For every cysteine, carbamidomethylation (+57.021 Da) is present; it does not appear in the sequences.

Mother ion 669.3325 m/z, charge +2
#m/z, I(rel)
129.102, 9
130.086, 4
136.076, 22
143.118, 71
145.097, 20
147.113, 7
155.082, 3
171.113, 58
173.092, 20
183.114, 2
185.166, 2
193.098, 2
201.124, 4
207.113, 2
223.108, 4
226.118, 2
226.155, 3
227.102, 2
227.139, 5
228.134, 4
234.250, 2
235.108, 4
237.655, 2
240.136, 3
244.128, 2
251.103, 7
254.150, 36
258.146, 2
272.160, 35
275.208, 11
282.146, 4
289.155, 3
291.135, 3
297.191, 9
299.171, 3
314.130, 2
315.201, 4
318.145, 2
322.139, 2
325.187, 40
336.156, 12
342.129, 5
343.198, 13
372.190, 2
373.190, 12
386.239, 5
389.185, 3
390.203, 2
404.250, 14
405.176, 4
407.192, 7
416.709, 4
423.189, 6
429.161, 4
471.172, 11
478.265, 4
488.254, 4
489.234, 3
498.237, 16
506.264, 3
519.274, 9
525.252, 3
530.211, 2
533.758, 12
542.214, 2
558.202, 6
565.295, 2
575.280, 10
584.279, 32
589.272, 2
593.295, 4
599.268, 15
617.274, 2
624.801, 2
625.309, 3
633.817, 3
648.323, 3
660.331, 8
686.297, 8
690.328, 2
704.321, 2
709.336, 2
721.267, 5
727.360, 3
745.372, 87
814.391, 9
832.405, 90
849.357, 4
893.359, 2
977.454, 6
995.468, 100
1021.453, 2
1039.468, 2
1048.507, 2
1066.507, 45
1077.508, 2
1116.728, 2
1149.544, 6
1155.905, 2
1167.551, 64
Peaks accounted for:
ion	m/z
y(1)	147.11
y(2)	275.21
y(3)	404.25
y(4)	519.27
y(5)	648.32
y(6)	745.37
y(6)^2	373.19
y(7)	832.41
y(7)^2	416.71
y(8)	995.47
y(8)^2	498.24
y(9)	1066.51
y(9)^2	533.76
y(10)	1167.55
y(10)^2	584.28
y(11)^2	633.82
b(2)	171.11
b(3)	272.16
b(4)	343.20
b(5)	506.26
b(6)	593.30
y(1)-18	129.10
y(1)-17	130.09
y(3)-18	386.24
y(6)-18	727.36
y(7)-18	814.39
y(8)-18	977.45
y(8)-18^2	489.23
y(9)-18	1048.51
y(10)-18	1149.54
y(11)-18^2	624.80
y(11)-17^2	625.31
b(3)-18	254.15
b(4)-18	325.19
b(5)-18	488.25
b(6)-18	575.28
a(2)	143.12
a(4)	315.20
a(5)	478.27
a(6)	565.30
prec-18^2	660.33
TA-28 internal	145.10
TA-18 internal	155.08
TA internal	173.09
VT-18 internal	183.11
VT internal	201.12
AY-28 internal	207.11
YS-28 internal	223.11
PE internal	227.10
AY internal	235.11
EK-18 internal	240.14
YS internal	251.10
EK internal	258.15
TAY-18 internal	318.15
AYS internal	322.14
TAY internal	336.16
PED internal	342.13
TAYS internal	423.19
SPED internal	429.16
PEDE internal	471.17
PEDEK internal	599.27
immonium Y	136.08
Top candidate: AVTAYSPEDEKK (99%)
Chemical formula: C58H92N14O22; Theoretical neutral mass: 1336.6511 Da; Precursor error: -0.5 ppm; Intensity explained: 90%; Bond coverage: 11 of 11; Observed mass: 1336.650 Da

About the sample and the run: Experimental condition: run type: standard. The technique used to fragment the peptides was HCD. Sample: chemically synthesised peptides.